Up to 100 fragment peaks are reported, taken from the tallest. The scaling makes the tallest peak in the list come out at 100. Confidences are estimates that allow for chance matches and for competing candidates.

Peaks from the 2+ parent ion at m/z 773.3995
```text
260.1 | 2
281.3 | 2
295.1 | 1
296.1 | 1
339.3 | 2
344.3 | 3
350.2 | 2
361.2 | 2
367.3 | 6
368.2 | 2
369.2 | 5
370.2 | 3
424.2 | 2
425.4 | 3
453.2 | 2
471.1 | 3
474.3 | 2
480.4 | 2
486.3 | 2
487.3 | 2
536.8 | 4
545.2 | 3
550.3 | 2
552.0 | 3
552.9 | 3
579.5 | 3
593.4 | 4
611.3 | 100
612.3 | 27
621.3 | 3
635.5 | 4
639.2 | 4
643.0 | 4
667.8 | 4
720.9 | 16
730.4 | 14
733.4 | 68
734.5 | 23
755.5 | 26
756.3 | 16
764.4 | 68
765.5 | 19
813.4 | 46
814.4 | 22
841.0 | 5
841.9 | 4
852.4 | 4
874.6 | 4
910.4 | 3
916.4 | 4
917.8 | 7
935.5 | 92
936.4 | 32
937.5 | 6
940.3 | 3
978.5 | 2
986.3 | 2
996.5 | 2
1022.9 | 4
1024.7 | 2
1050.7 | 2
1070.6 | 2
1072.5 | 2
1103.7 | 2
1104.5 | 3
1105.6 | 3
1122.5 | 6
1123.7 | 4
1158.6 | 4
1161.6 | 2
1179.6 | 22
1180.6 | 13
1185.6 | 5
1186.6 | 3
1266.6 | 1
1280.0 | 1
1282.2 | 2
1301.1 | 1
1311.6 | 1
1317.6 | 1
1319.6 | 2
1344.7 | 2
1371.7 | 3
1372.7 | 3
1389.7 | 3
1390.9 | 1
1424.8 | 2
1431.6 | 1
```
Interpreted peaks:
- 361.2: y2
- 474.3: y3
- 611.3: y4
- 813.4: y6
- 1122.5: y9
- 1179.6: y10
- 367.3: b3
- 424.2: b4
- 733.4: b7
- 935.5: b9
- 1072.5: b10
- 1185.6: b11
- 1371.7: b12
- 910.4: y7-H2O
- 1104.5: y9-H2O
- 1161.6: y10-H2O
- 1317.6: y11-H2O
- 350.2: b3-NH3
- 764.4: prec-H2O 2+
- 368.2: b3 M+1
- 612.3: y4 M+1
- 734.5: b7 M+1
- 814.4: y6 M+1
- 936.4: b9 M+1
- 1123.7: y9 M+1
- 1180.6: y10 M+1
- 1186.6: b11 M+1
- 1372.7: b12 M+1
Match: PIRGPPDSDHIWR [very high]
PTMs: none; Chemical formula: C69H104N22O19; Precursor error: -0.2 ppm; Share of listed intensity explained: 70%; Backbone bonds with an ion: 7 of 12; Order taken from the database: P1-R3, P5-D7, S8-D9

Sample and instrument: The sample analysed here came from Arabidopsis thaliana. Digest: trypsin. The mass spectrometer used for acquisition was LTQ Orbitrap Velos. MS2 resolution: low (0.5 m/z tolerance).